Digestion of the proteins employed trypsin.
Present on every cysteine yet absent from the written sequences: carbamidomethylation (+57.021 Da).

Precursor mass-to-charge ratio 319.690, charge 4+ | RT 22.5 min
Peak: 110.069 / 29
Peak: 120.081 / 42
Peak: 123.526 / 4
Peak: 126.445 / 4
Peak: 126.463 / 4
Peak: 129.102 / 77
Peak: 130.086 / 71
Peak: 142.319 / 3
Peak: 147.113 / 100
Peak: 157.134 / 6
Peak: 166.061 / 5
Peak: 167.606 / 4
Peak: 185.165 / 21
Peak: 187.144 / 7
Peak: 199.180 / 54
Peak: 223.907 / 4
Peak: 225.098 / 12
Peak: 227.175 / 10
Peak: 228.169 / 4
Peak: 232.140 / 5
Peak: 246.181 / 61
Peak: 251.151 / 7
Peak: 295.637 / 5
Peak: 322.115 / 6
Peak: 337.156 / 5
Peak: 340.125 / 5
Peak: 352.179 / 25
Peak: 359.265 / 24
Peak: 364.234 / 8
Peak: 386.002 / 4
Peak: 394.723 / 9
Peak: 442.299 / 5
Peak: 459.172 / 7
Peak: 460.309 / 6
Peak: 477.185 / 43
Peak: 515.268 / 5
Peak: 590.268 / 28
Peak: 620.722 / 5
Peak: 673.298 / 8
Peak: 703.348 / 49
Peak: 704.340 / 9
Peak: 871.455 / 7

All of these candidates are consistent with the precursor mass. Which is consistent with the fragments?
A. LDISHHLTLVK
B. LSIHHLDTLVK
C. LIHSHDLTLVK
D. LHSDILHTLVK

C: LIHSHDLTLVK. Tally of matched b and y ions: 6 for A, 4 for B, 8 for C and 5 for D.

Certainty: 99%
Peak identities: y(1)+ 147.113, y(1)-H2O+ 129.102, y(1)-NH3+ 130.086, y(2)+ 246.181, a(2)+ 199.180, b(6)+ 703.348, internal HSHD 477.185, immonium H 110.069, b(6)++ 352.179, y(3)+ 359.265, internal HS 225.098, b(2)+ 227.175, b(3)+ 364.234, internal IH 251.151, internal SHD-H2O 322.115, y(4)+ 460.309, internal SHD 340.125, y(4)-H2O+ 442.299, y(2)-H2O+ 228.169